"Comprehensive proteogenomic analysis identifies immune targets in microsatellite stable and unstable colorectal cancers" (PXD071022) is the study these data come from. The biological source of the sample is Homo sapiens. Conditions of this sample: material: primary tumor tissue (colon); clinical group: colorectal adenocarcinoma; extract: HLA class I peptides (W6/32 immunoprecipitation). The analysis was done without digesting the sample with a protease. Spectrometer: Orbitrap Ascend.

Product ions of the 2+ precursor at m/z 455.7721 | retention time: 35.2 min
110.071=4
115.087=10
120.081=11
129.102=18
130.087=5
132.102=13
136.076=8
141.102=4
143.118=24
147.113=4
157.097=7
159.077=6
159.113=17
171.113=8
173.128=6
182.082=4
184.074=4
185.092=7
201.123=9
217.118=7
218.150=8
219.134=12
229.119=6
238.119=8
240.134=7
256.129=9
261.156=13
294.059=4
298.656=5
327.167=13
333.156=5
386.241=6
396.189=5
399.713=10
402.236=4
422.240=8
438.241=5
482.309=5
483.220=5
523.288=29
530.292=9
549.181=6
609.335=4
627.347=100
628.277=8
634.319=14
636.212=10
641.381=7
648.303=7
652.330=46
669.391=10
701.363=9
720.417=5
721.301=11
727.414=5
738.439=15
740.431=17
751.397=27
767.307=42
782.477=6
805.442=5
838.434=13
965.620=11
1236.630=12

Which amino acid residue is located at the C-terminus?
It is lysine (K).

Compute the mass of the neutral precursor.
(m/z − 1.00728) × 2 = 909.530 Da.

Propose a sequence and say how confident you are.
AVLPGSPAAK, 99%

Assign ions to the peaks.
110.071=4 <unassigned>
115.087=10 <unassigned>
120.081=11 <unassigned>
129.102=18 <y1-H2O>
130.087=5 <y1-NH3>
132.102=13 <unassigned>
136.076=8 <unassigned>
141.102=4 <unassigned>
143.118=24 <a2>
147.113=4 <y1>
157.097=7 <unassigned>
159.077=6 <unassigned>
159.113=17 <unassigned>
171.113=8 <b2>
173.128=6 <unassigned>
182.082=4 <unassigned>
184.074=4 <unassigned>
185.092=7 <unassigned>
201.123=9 <y2-NH3>
217.118=7 <unassigned>
218.150=8 <y2>
219.134=12 <unassigned>
229.119=6 <unassigned>
238.119=8 <internal SPA-H2O>
240.134=7 <internal PAA>
256.129=9 <internal SPA>
261.156=13 <unassigned>
294.059=4 <unassigned>
298.656=5 <unassigned>
327.167=13 <internal SPAA>
333.156=5 <unassigned>
386.241=6 <y4>
396.189=5 <unassigned>
399.713=10 <unassigned>
402.236=4 <unassigned>
422.240=8 <unassigned>
438.241=5 <unassigned>
482.309=5 <unassigned>
483.220=5 <unassigned>
523.288=29 <unassigned>
530.292=9 <y6>
549.181=6 <unassigned>
609.335=4 <y7-H2O>
627.347=100 <y7>
628.277=8 <unassigned>
634.319=14 <unassigned>
636.212=10 <unassigned>
641.381=7 <unassigned>
648.303=7 <unassigned>
652.330=46 <unassigned>
669.391=10 <unassigned>
701.363=9 <unassigned>
720.417=5 <unassigned>
721.301=11 <unassigned>
727.414=5 <unassigned>
738.439=15 <unassigned>
740.431=17 <y8>
751.397=27 <unassigned>
767.307=42 <unassigned>
782.477=6 <unassigned>
805.442=5 <unassigned>
838.434=13 <unassigned>
965.620=11 <unassigned>
1236.630=12 <unassigned>
Another precursor seems to contribute: ASVETGFAK, charge 2, m/z 455.24; its peaks: b2 159.077, y4 422.240, y5 523.288, y6 652.330, y7 751.397, y8 838.434